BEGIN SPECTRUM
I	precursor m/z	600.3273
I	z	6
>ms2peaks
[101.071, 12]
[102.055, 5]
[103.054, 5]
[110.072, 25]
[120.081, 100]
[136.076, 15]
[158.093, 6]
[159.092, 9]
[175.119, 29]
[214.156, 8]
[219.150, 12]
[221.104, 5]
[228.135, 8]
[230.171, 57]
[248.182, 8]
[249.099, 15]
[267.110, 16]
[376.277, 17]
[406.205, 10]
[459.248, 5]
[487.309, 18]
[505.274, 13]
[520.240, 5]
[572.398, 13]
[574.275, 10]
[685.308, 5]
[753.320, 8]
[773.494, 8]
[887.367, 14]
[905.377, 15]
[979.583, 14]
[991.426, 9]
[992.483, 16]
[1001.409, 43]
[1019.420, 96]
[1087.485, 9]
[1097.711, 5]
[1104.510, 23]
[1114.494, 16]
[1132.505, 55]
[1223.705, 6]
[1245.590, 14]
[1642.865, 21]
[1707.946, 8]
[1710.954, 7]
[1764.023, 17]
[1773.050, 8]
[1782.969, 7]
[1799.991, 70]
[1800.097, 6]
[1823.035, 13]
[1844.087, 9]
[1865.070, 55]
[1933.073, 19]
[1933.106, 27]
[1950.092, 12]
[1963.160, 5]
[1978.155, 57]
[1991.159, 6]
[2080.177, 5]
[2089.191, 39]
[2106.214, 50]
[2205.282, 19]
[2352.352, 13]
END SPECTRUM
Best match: EHLGHESDNLLFVQITGK[TMT6plex]K[TMT6plex]PNFEVGSSR - 99%
Modified residues: a TMT 6/10/11-plex tag on K18 and a TMT 6/10/11-plex tag on K19; Chemical formula: C154[13C]8H256N42[15N]2O48; Bonds covered: 15 of 27; Protein match: Anamorsin (CIAPIN1, Q6FI81); Residues: 145-172; Protein's organism: Homo sapiens
Ions assigned:
120.081,immonium F
1019.420,b9+
230.171,cleaved tag
1978.155,y14+
1132.505,b10+
1865.070,y13+
2106.214,y15+
1001.409,b9-H2O+
2089.191,y15-NH3+
175.119,y1+
110.072,immonium H
1104.510,a10+
2205.282,y16+
1764.023,y12+
267.110,b2+
1114.494,b10-H2O+
992.483,y9+
905.377,b8+
249.099,b2-H2O+
887.367,b8-H2O+
1245.590,b11+
505.274,y5+
2352.352,y17+
101.071,immonium Q
406.205,y4+
574.275,b5+
991.426,a9+
228.135,int(NL)
158.093,y1-NH3+
102.055,a1+
685.308,b6-H2O+

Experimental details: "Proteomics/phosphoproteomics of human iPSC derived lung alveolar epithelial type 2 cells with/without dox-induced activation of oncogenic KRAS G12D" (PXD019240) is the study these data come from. Biological source: Homo sapiens. The sample: strain: iPSC line with NKX2-1 GFP and SFTPC tdTomato reporters; material: iPSC-derived alveolar epithelial type 2 cells; genotype: doxycycline-inducible KRAS G12D in AAVS1; extract: whole proteome; tmt mix: doxycycline vs vehicle. Digested with trypsin. The measurements were made on Q Exactive HF-X. Charge deconvolution was applied to those fragments whose charge was readable.